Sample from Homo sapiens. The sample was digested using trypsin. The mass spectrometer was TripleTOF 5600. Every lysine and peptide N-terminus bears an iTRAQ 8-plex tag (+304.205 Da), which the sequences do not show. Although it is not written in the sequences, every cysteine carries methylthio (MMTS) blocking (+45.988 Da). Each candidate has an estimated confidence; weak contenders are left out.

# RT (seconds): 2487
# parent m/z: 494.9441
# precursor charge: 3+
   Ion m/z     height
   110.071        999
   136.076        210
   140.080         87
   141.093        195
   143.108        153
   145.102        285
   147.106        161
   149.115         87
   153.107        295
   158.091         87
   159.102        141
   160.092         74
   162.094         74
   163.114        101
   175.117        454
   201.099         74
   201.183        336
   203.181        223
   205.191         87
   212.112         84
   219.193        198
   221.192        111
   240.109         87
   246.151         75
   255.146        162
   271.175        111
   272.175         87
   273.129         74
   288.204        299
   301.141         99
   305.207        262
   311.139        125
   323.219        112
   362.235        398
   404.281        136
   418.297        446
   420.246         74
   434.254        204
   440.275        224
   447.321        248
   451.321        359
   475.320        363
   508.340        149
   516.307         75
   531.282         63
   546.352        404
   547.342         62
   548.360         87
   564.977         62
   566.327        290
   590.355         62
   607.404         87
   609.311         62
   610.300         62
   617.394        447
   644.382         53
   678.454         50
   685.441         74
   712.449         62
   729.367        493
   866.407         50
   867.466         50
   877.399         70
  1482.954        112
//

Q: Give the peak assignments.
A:
| m/z | ion |
|---|---|
| 110.071 | imm. H |
| 136.076 | imm. Y |
| 158.091 | y1-NH3 |
| 175.117 | y1 |
| 255.146 | y2-NH3 |
| 272.175 | y2 |
| 362.235 | b1 |
| 447.321 | a2 |
| 475.320 | b2 |
| 546.352 | b3 |
| 617.394 | b4 |
| 729.367 | y5 |

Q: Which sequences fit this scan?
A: GLAAHYFFPR (almost certain, 99%)

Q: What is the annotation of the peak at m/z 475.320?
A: What appears at m/z 475.320 is b2, namely the first 2 residues (GL), charge 1+.

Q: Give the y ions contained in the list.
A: y1, y2 and y5.

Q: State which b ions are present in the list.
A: b1, b2, b3 and b4.